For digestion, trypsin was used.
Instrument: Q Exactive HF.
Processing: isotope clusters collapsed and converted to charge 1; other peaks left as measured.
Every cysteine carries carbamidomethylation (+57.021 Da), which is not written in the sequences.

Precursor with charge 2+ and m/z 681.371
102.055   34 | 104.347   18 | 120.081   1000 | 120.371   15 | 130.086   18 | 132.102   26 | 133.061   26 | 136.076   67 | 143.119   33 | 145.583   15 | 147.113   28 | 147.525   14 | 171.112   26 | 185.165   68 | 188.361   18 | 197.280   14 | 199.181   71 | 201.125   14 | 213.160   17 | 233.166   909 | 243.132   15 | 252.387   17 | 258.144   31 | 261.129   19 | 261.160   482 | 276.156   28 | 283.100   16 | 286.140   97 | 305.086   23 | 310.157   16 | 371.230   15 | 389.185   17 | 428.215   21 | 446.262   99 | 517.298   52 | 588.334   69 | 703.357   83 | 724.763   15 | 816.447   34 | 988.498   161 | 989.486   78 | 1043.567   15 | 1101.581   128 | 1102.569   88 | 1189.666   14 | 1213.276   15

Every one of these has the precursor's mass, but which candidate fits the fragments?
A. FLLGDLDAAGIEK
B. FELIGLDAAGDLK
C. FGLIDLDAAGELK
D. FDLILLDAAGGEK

A

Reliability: high
Annotation: 102.055 (imm(E)), 120.081 (imm(F)), 130.086 (y1-NH3), 143.119 (int(LG-CO)), 147.113 (y1), 171.112 (int(LG)), 233.166 (a2), 243.132 (int(IE)), 258.144 (y2-H2O), 261.160 (b2), 276.156 (y2), 286.140 (int(LGD)), 371.230 (y3-H2O), 446.262 (y4), 517.298 (y5), 588.334 (y6), 703.357 (y7), 816.447 (y8), 988.498 (y10), 1101.581 (y11)